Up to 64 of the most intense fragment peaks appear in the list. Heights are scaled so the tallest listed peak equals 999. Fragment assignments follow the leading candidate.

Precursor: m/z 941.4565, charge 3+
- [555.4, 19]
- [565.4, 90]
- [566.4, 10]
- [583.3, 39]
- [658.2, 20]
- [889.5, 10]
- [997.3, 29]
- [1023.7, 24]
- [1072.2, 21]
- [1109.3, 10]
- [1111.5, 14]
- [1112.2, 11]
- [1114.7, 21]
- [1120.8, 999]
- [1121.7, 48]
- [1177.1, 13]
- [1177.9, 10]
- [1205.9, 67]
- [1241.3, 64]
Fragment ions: y17^2 (1023.7), y18^2 (1072.2), y19^2 (1120.8), y21^2 (1205.9), y22^2 (1241.3), b8 (583.3), b8-H2O (565.4), b8-H2O M+1 (566.4)
Sequence: GGAGVAGLPPPPWAETTWIYHDGEDTK 60%
Observed mass: 2821.348 Da

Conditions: Species in the dataset: Mus musculus and Rattus norvegicus. Experimental condition: material: brain membrane fraction; treatment: affinity purification with anti-NRX1-3; method: Orbitrap Elite, CID top10. The digesting enzyme was trypsin. Precursors were fragmented using CID. Fragment tolerance: 0.5 m/z.